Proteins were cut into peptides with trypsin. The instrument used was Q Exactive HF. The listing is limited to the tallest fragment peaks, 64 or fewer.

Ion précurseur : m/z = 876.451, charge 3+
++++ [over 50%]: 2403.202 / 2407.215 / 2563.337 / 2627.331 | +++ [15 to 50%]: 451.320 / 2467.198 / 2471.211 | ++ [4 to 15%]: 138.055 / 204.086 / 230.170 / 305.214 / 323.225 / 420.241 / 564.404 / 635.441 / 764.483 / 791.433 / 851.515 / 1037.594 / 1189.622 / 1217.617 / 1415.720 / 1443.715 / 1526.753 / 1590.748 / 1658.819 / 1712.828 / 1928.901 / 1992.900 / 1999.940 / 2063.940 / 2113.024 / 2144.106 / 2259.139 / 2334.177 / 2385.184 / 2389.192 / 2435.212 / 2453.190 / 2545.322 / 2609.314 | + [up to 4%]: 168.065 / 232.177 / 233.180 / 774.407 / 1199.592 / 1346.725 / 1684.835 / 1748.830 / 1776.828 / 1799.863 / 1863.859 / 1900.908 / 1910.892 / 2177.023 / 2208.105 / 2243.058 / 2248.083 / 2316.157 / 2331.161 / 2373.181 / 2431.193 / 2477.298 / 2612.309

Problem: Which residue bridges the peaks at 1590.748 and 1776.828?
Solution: A difference of 186.080 is observed; it matches tryptophan (W), residue mass 186.079.

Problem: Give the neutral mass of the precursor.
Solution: Using (m/z − 1.00728) × 3, the mass is 2626.331 Da.

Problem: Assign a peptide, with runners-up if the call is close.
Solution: [+304.2071]-DNTRPGANSPEM[+15.9949]WSEAIK[+304.2071]
Posterior probability: 99%
Alternative assignments: none

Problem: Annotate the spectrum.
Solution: 305.21: tag ion, 420.24: b1, 451.32: y1, 564.40: y2, 635.44: y3, 764.48: y4, 774.41: b4-NH3, 791.43: b4, 851.52: y5, 1037.59: y6, 1189.62: a9, 1217.62: b9, 1346.73: y9-CH4SO, 1415.72: a11, 1443.72: b11, 1526.75: b12-CH4SO, 1590.75: b12, 1712.83: b13-CH4SO, 1748.83: a13, 1776.83: b13, 1799.86: b14-CH4SO, 1863.86: b14, 1928.90: b15-CH4SO, 1992.90: b15, 1999.94: b16-CH4SO, 2063.94: b16, 2113.02: b17-CH4SO, 2144.11: y17-CH4SO, 2177.02: b17, 2208.11: y17, 2627.33: precursor